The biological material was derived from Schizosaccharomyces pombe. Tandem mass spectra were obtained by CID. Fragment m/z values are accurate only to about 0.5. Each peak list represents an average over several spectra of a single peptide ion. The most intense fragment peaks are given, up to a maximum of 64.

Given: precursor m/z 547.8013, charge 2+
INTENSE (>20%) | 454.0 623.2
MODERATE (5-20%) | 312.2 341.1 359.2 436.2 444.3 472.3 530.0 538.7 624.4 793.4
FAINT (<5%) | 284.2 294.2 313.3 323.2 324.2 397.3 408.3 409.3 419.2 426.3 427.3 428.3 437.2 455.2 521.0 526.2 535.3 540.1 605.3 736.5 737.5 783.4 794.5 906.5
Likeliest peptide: STIGIPVDHR (almost certain)
Protein: Large ribosomal subunit protein eL13 (rpl13, O74175)
Residues: 91-100
Taxon: Schizosaccharomyces pombe
Identified fragments: 312.2 [y2], 427.3 [y3], 623.2 [y5], 736.5 [y6], 793.4 [y7], 397.3 [y7++], 454.0 [y8++], 359.2 [b4], 472.3 [b5], 783.4 [b8], 409.3 [y3-H2O], 605.3 [y5-H2O], 284.2 [b3-H2O], 341.1 [b4-H2O], 444.3 [a5], 538.7 [prec-H2O++], 737.5 [y6 13C], 794.5 [y7 13C]